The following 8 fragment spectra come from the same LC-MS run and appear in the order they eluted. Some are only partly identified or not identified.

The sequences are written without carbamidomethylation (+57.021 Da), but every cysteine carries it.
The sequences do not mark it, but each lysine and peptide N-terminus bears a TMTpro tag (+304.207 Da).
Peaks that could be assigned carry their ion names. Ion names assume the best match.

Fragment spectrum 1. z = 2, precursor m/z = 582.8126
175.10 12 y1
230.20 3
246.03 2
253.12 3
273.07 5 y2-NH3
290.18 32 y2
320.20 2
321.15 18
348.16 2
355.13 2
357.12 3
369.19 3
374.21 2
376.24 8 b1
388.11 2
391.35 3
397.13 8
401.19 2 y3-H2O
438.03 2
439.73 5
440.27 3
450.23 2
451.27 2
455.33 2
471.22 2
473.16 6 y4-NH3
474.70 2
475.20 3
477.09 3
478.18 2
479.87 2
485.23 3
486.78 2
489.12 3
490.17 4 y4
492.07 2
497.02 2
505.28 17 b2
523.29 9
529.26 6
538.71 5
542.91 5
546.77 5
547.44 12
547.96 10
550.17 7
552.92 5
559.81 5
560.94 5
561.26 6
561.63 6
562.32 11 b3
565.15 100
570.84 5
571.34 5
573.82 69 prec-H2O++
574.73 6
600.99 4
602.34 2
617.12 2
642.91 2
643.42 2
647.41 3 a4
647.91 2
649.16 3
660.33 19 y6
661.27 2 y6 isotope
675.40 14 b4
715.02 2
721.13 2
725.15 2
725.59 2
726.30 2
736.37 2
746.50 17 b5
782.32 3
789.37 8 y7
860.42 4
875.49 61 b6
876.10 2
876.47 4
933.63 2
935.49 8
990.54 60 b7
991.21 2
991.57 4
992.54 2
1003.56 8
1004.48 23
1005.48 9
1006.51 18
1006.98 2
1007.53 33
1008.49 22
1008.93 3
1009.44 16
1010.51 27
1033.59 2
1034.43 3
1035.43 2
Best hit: AEGIAEDR
Conf.: near certain
Chemical formula: C42[13C]7H82N12[15N]2O18; Calculated monoisotopic mass: 1163.6107 Da; Matched intensity: 40%; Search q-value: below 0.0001; Protein match: Transposase (putative) YhgA-like domain-containing protein (KY5_3642c, A0A291QA41)

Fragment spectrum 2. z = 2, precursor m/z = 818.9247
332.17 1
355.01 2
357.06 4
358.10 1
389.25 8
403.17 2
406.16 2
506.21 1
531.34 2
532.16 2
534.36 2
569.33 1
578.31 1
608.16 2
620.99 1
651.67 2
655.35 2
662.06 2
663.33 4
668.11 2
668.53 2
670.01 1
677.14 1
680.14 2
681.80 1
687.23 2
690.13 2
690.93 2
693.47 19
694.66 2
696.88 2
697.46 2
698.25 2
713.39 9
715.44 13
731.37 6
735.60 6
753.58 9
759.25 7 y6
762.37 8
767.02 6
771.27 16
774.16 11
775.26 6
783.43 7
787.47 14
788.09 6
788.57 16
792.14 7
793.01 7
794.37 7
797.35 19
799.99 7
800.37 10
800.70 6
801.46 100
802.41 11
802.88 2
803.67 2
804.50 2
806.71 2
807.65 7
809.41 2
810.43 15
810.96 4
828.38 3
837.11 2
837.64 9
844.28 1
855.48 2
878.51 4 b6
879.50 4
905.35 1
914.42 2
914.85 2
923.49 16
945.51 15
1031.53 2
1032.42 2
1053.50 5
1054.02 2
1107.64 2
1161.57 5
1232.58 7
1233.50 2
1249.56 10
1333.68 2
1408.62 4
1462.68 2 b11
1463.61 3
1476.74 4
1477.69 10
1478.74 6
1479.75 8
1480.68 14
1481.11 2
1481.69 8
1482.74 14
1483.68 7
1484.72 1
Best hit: TGAQTDVEQVER
Conf.: very likely
Chemical formula: C61[13C]7H114N18[15N]2O26; Calculated monoisotopic mass: 1635.8389 Da; Matched intensity: 2%; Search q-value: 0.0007; Protein match: Alternative dihydrofolate reductase 3 (KY5_4457c, A0A291QDE8)

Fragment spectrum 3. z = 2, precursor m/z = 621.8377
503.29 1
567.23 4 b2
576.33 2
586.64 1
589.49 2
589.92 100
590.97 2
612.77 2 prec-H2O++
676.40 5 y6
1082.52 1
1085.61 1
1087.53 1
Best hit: M(ox)DLSLSTR
Conf.: toss-up

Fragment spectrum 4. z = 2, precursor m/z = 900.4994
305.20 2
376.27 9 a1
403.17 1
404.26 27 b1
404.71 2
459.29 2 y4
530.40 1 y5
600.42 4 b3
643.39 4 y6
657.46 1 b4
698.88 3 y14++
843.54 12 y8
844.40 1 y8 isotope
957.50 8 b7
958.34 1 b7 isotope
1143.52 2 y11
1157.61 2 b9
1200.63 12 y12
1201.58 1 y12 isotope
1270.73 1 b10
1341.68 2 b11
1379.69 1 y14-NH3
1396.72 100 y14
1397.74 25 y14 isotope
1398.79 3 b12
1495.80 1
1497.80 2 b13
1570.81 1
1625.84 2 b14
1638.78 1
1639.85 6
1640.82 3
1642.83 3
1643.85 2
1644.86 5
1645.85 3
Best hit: VPVGGQDAELAGVQR
Conf.: near certain
Chemical formula: C71[13C]7H131N21[15N]2O25; Calculated monoisotopic mass: 1798.9862 Da; Matched intensity: 88%; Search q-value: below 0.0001; Protein match: L-arabinose-binding periplasmic protein AraF (KY5_6183, A0A291QHL6)

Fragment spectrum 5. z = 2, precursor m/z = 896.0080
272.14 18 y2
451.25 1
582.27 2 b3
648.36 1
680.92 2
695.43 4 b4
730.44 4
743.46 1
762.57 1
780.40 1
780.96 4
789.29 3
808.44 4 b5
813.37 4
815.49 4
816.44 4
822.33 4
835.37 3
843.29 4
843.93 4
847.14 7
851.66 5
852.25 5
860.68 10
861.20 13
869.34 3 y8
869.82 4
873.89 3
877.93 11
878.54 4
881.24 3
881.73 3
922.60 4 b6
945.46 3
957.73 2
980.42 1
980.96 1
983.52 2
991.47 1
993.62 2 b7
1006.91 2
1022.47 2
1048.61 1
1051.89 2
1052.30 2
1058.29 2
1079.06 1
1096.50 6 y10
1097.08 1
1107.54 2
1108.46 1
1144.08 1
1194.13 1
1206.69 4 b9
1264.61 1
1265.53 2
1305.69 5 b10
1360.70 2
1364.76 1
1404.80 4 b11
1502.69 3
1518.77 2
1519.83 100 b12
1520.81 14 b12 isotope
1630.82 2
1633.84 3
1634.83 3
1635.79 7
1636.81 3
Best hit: GGYILNANVVVDPR
Conf.: near certain
Chemical formula: C74[13C]7H132N20[15N]2O23; Calculated monoisotopic mass: 1790.0011 Da; Matched intensity: 50%; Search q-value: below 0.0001; Protein match: Peptidase S8/S53 domain-containing protein (KY5_5080, A0A291QEW0)

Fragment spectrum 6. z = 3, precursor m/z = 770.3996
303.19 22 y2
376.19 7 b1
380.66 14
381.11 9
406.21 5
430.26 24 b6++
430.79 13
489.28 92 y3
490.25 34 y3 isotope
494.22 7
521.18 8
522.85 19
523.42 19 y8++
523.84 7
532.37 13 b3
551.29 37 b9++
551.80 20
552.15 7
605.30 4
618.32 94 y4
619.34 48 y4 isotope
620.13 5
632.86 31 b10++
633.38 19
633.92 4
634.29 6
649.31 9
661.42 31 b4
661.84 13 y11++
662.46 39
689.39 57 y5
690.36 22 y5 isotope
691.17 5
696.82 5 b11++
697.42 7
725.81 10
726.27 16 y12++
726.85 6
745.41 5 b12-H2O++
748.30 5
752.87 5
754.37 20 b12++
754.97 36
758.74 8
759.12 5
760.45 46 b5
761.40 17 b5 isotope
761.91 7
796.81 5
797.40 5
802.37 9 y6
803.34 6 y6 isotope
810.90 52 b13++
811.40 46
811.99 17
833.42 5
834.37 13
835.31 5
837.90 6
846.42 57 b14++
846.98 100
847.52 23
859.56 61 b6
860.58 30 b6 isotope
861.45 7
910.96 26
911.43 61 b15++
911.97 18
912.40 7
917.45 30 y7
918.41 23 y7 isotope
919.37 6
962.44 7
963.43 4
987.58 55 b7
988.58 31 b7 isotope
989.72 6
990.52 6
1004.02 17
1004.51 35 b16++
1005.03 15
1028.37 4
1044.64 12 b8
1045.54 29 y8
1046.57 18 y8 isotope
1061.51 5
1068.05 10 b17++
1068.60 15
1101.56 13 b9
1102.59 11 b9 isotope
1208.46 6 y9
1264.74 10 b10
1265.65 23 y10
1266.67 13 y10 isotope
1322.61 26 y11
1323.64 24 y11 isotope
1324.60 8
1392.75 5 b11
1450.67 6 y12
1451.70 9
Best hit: AGVEVVQGGYQDLAEWQR
Conf.: near certain
Chemical formula: C96[13C]7H158N26[15N]2O32; Calculated monoisotopic mass: 2308.1772 Da; Matched intensity: 66%; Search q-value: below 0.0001; Protein match: tRNA-dependent lipid II--amino acid ligase (KY5_4039, A0A291QC39)

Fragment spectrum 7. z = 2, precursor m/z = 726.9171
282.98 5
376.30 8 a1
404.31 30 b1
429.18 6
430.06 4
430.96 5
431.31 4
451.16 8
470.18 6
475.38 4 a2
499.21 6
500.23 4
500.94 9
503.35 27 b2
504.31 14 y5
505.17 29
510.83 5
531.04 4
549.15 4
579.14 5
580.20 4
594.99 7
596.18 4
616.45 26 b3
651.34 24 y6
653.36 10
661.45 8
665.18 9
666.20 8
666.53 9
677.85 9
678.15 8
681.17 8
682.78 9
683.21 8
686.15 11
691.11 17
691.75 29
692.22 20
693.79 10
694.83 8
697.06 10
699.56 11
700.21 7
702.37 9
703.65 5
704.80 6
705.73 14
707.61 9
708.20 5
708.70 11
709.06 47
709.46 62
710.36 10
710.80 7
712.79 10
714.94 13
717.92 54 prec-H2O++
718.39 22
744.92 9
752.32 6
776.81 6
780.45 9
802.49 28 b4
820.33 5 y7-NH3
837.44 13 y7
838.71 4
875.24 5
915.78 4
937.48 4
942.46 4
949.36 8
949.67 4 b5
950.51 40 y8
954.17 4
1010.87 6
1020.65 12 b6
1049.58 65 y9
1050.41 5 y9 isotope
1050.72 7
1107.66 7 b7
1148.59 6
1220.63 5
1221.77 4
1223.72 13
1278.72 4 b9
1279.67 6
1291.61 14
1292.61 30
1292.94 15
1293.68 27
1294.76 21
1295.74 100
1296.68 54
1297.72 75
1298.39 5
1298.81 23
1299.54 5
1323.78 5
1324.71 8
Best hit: VVLWFASGNR
Conf.: near certain
Chemical formula: C62[13C]7H106N16[15N]2O16; Calculated monoisotopic mass: 1451.8210 Da; Matched intensity: 26%; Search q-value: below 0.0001; Protein match: Putative cytochrome P450 hydroxylase (KY5_2597, A0A291Q7Z9)

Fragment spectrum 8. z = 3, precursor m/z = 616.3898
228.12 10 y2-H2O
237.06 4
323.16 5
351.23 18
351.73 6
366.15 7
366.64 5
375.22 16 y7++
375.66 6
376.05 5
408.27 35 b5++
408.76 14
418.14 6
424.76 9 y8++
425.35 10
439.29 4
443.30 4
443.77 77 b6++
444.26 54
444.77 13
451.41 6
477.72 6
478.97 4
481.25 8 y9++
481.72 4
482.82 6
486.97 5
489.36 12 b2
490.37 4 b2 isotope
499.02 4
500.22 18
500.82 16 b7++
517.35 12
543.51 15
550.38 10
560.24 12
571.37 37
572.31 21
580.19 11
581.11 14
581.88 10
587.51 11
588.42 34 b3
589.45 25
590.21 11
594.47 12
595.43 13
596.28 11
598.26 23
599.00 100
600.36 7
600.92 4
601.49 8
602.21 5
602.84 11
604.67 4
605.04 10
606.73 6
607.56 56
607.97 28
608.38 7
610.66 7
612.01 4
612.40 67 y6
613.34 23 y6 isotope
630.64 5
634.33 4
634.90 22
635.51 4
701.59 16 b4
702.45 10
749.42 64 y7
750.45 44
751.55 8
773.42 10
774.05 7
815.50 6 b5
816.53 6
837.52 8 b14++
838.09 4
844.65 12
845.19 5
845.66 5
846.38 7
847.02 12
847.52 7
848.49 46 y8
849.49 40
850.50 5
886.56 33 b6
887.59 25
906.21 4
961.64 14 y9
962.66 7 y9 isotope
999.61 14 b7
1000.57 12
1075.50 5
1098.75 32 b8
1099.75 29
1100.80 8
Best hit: LAVLNAIVHPLVGAR
Conf.: near certain
Chemical formula: C79[13C]7H148N22[15N]2O20; Calculated monoisotopic mass: 1846.1477 Da; Matched intensity: 35%; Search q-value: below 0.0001; Protein match: Dephospho-CoA kinase (coaE, A0A291Q662)

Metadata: Biological source: Streptomyces formicae. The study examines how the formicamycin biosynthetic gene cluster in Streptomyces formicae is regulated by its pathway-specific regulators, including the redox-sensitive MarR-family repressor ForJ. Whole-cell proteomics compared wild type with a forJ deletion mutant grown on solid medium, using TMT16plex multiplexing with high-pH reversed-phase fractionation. Conditions of this sample: material: whole-cell biomass; medium: SFM agar; time: 5 days growth. The protein sample was treated with trypsin for digestion. MS2 spectra: CID, acquired on Orbitrap Eclipse. Fragment masses are of low resolution, good to about 0.5 m/z.